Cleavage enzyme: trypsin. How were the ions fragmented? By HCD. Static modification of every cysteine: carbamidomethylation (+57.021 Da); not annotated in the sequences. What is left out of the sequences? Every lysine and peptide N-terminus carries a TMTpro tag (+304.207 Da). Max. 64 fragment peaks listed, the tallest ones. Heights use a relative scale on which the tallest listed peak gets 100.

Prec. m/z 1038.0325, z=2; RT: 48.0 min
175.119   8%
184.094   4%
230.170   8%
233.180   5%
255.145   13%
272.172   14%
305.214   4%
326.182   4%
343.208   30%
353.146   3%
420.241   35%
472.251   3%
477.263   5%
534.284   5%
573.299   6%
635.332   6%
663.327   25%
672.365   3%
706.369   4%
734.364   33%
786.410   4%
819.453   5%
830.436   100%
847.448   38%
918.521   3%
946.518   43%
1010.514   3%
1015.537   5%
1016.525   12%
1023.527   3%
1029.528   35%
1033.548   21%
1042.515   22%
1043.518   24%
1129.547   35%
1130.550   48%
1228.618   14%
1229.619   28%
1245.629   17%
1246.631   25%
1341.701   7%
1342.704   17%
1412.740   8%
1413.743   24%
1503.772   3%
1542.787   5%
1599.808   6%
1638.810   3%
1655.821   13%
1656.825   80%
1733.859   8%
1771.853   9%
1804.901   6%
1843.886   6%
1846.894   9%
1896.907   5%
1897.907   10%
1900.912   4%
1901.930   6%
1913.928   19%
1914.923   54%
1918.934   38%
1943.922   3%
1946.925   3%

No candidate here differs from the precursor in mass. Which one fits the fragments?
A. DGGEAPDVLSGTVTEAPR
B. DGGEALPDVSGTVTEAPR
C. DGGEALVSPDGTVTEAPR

C. b and y ions matched: 17 for A, 20 for B and 22 for C.

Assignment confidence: 99%
Explained peaks:
175.119	y1
272.172	y2
343.208	y3
472.251	y4
573.299	y5
672.365	y6
830.436	y8
1042.515	y10
1129.547	y11
1228.618	y12
1341.701	y13
1412.740	y14
1655.821	y17
420.241	b1
477.263	b2
534.284	b3
663.327	b4
734.364	b5
847.448	b6
946.518	b7
1033.548	b8
1245.629	b10
255.145	y2-NH3
326.182	y3-NH3
1638.810	y17-NH3
1015.537	b8-H2O
635.332	a4
706.369	a5
819.453	a6
918.521	a7
1029.528	precursor-NH3 2+
305.214	tag ion
1043.518	y10 isotope
1130.550	y11 isotope
1246.631	b10 isotope